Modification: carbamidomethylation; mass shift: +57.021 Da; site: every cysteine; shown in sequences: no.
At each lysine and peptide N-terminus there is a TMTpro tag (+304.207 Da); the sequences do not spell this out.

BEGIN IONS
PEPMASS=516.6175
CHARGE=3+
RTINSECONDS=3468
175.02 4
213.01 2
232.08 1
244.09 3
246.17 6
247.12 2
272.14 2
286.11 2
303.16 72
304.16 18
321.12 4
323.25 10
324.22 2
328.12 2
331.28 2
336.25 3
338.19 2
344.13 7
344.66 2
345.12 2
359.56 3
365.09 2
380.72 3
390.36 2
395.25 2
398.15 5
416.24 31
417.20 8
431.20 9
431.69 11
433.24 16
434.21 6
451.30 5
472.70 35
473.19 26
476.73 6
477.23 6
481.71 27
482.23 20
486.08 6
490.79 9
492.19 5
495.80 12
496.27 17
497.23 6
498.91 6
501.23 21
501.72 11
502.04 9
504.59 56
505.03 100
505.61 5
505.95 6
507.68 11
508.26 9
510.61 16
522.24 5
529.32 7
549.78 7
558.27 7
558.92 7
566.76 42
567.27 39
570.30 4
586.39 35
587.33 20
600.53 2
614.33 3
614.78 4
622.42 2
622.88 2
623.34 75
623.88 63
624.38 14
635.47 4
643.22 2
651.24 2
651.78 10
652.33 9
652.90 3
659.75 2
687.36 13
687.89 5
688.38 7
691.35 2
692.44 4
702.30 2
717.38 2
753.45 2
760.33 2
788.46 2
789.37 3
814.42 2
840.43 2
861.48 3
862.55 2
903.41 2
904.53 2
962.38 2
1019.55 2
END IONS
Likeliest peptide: QPDDTTGILGAR (prob. 99%)
Mods: only the fixed ones
Elemental formula: C59[13C]7H111N17[15N]2O23
Mass error: +2.0 ppm
Explained intensity: 38%
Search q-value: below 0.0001
Protein: Putative secreted alkaline phosphatase (KY5_0421, A0A291Q135)
Protein's organism: Streptomyces formicae
Precursor neutral mass: 1546.831 Da
Order taken from the database: P2-D3
Interpreted peaks: y1 at 175.02; y2 at 246.17; y3 at 303.16; b3++ at 323.25; y4 at 416.24; y4 isotope at 417.20; b5++ at 431.20; b1 at 433.24; b1 isotope at 434.21; b6-H2O++ at 472.70; b6++ at 481.71; y5 at 529.32; b8++ at 566.76; y6 at 586.39; b9++ at 623.34; b10++ at 651.78; y7 at 687.36; b4 at 760.33; y8 at 788.46; b5 at 861.48; b5 isotope at 862.55; b7 at 1019.55

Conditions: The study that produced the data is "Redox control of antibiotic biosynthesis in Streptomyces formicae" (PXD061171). The origin of the sample is Streptomyces formicae. The sample: material: whole-cell biomass; medium: SFM agar; time: 5 days growth. Peptides were generated by digestion with trypsin. Spectra from Orbitrap Eclipse, fragmentation method CID. Fragment tolerance: 0.5 m/z.